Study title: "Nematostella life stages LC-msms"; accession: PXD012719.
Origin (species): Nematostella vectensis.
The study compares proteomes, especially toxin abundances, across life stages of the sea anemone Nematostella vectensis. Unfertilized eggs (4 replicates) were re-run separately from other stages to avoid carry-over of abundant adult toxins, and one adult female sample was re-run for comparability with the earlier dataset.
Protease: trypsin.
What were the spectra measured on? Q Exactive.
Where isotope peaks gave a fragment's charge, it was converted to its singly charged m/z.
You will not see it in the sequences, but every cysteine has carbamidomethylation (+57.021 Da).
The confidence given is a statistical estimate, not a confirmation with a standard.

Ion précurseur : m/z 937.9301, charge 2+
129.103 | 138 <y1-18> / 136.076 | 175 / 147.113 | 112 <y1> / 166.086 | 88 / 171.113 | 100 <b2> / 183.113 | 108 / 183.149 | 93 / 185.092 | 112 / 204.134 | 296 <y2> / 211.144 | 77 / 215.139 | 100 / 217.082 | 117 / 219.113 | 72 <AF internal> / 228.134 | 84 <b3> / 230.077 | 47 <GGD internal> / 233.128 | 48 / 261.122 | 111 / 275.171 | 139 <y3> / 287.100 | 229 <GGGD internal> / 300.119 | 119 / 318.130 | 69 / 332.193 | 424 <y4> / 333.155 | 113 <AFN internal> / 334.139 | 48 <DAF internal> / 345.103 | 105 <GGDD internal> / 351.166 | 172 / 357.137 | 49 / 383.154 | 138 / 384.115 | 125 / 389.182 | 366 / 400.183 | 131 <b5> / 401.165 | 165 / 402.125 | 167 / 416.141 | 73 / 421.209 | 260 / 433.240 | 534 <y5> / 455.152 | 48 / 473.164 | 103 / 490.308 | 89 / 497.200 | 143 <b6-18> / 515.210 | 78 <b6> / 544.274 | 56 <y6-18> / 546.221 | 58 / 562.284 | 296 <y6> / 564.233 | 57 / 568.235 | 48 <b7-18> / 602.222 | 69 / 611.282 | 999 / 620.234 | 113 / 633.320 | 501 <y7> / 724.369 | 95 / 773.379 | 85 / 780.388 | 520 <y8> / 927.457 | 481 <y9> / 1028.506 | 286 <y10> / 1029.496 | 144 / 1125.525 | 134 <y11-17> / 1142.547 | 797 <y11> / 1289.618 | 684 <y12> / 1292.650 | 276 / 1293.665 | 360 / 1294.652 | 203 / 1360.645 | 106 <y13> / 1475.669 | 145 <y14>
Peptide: IGGGDDAFNTFFAETGAGK (99%)
Formula: C83H119N21O29
Calculated mass: 1873.8483 Da
Precursor error: -1.4 ppm
Intensity explained: 56%
Bonds covered: 16 of 18
Order taken from the database: I1-G2, G4-D5